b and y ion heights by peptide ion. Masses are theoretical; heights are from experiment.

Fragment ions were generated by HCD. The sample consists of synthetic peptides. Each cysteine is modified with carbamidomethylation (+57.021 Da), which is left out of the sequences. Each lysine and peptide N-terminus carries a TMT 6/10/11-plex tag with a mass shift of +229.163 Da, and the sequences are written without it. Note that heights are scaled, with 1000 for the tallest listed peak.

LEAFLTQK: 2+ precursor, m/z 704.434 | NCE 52
472.297=1000 <b2>
343.254=630 <b1>
543.334=460 <b3>
376.276=220 <y1>
690.402=160 <b4>
504.334=80 <y2>
605.382=60 <y3>
803.486=30 <b5>
718.466=20 <y4>

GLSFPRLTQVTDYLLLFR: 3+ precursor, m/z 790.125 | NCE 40
772.935=1000 <b12^2+>
854.467=470 <b13^2+>
824.503=460 <y6>
175.119=370 <y1>
634.376=360 <b4>
911.009=280 <b14^2+>
1040.578=220 <y8>
487.308=210 <b3>
1139.646=130 <y9>
615.364=110 <b9^2+>
1041.591=110 <y17^2+>
1368.752=110 <y11>
444.269=100 <b6^2+>
287.192=90 <b1>
400.276=90 <b2>
939.530=80 <y7>
967.551=80 <b15^2+>
322.187=70 <y2>
435.271=70 <y3>
1267.704=70 <y10>
548.355=60 <y4>
664.898=60 <b10^2+>
1097.627=60 <b17^2+>
661.440=50 <y5>
715.422=50 <b11^2+>
1481.836=50 <y12>
867.999=40 <y14^2+>
985.049=40 <y16^2+>
551.335=30 <b8^2+>
1544.863=30 <b12>
941.533=20 <y15^2+>
1024.093=20 <b16^2+>
500.811=10 <b7^2+>
731.429=10 <b5>
1229.720=10 <b9>

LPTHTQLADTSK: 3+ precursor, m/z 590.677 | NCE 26
510.806=1000 <b7^2+>
454.264=940 <b6^2+>
750.419=790 <y5>
679.382=720 <y4>
546.324=670 <b8^2+>
603.838=620 <b9^2+>
564.355=470 <y3>
863.504=380 <y6>
390.234=320 <b5^2+>
463.308=320 <y2>
678.414=220 <b4>
654.361=160 <b10^2+>
339.710=150 <b4^2+>
376.276=130 <y1>
432.255=120 <y6^2+>
779.461=90 <b5>
991.562=90 <y7>
541.355=80 <b3>
343.254=60 <b1>
496.285=50 <y7^2+>
714.388=50 <y11^2+>
697.878=40 <b11^2+>
1092.610=40 <y8>
615.338=30 <y9^2+>
907.520=20 <b6>

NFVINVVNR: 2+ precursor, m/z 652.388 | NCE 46
491.282=1000 <b2>
590.350=920 <b3>
175.119=690 <y1>
344.213=650 <b1>
817.477=470 <b5>
703.434=450 <b4>
289.162=110 <y2>
601.342=90 <y5>
714.426=70 <y6>
487.299=60 <y4>
960.562=50 <y8>
388.230=40 <y3>
813.494=40 <y7>
916.545=20 <b6>

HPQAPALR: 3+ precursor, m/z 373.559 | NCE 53
367.229=1000 <b1>
175.119=980 <y1>
359.240=180 <y3>
456.293=180 <y4>
184.118=130 <b1^2+>
288.203=130 <y2>
527.330=70 <y5>
296.674=20 <b3^2+>
228.650=10 <y4^2+>
232.645=10 <b2^2+>
264.169=10 <y5^2+>
464.282=10 <b2>
592.340=10 <b3>
655.389=10 <y6>

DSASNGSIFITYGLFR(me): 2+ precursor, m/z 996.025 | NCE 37
345.197=1000 <b1>
848.395=810 <b7>
189.135=710 <y1>
961.479=660 <b8>
1108.547=570 <b9>
432.229=560 <b2>
503.266=420 <b3>
1646.854=330 <y15>
704.341=300 <b5>
1030.572=270 <y8>
1287.710=270 <y11>
761.363=250 <b6>
1221.631=250 <b10>
1488.785=250 <y13>
590.298=230 <b4>
770.420=220 <y6>
883.504=210 <y7>
1143.656=140 <y9>
1401.753=130 <y12>
1559.822=130 <y14>
1322.679=120 <b11>
669.372=100 <y5>
336.203=80 <y2>
1230.688=80 <y10>
1542.764=80 <b13>
449.287=40 <y3>

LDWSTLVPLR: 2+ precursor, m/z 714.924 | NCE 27
458.281=1000 <b2>
971.567=760 <y8>
1044.593=640 <b7>
175.119=330 <y1>
385.256=290 <y3>
343.254=250 <b1>
1086.594=250 <y9>
945.524=200 <b6>
1254.729=200 <b9>
785.488=140 <y7>
644.361=100 <b3>
698.456=80 <y6>
832.440=80 <b5>
731.393=70 <b4>
484.324=50 <y4>
597.408=50 <y5>

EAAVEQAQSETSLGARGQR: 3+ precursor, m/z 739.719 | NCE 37
600.355=1000 <b4>
729.398=850 <b5>
501.287=700 <b3>
928.494=570 <b7>
473.265=490 <y9^2+>
175.119=450 <y1>
857.457=410 <b6>
929.972=400 <y18^2+>
359.213=380 <b1>
744.879=380 <y14^2+>
430.250=280 <b2>
360.199=260 <y3>
1022.019=260 <b18^2+>
894.453=190 <y17^2+>
858.935=130 <y16^2+>
680.850=120 <y13^2+>
809.401=120 <y15^2+>
1272.627=120 <b10>
581.302=100 <y11^2+>
945.522=100 <y9>
644.359=90 <y6>
645.331=90 <y12^2+>
1056.552=90 <b8>
379.225=70 <y7^2+>
322.683=60 <y6^2+>
422.741=60 <y8^2+>
537.786=60 <y10^2+>
1161.597=60 <y11>
844.475=50 <y8>
303.178=40 <y2>
757.443=40 <y7>
957.990=40 <b17^2+>
1143.584=40 <b9>
258.654=30 <y4^2+>
587.337=30 <y5>
294.172=20 <y5^2+>
1074.565=20 <y10>

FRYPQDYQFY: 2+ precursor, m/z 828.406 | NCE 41
518.774=1000 <b6^2+>
1036.541=420 <b6>
533.340=120 <b2>
182.081=100 <y1>
461.261=100 <b5^2+>
664.335=90 <b8^2+>
600.306=80 <b7^2+>
1199.605=60 <b7>
377.239=50 <b1>
921.514=50 <b5>
329.150=40 <y2>
696.403=30 <b3>
793.456=30 <b4>
1327.663=20 <b8>

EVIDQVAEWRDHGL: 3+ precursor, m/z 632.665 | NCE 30
814.451=1000 <b5>
686.392=709 <b4>
983.469=677 <y8>
571.365=516 <b3>
458.281=355 <b2>
912.432=339 <y7>
783.390=323 <y6>
785.907=274 <b11^2+>
492.238=258 <y8^2+>
597.310=242 <y5>
189.123=145 <y2>
392.198=145 <y6^2+>
854.436=145 <b12^2+>
541.773=113 <y9^2+>
1082.538=113 <y9>
326.182=97 <y3>
359.213=97 <b1>
605.802=97 <y10^2+>
456.720=65 <y7^2+>
728.393=65 <b10^2+>
441.209=48 <y4>
1113.599=48 <b8>
132.102=32 <y1>
663.315=32 <y11^2+>
882.947=16 <b13^2+>

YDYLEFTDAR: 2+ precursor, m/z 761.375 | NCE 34
246.156=1000 <y2>
508.260=270 <b2>
913.450=190 <b5>
1276.594=180 <b8>
175.119=150 <y1>
671.324=130 <b3>
784.408=130 <b4>
1014.489=120 <y8>
609.299=90 <y5>
393.234=70 <b1>
1060.519=40 <b6>
1129.516=40 <y9>
738.342=30 <y6>
851.426=30 <y7>
361.183=20 <y3>
1161.567=20 <b7>
1347.631=20 <b9>
462.231=10 <y4>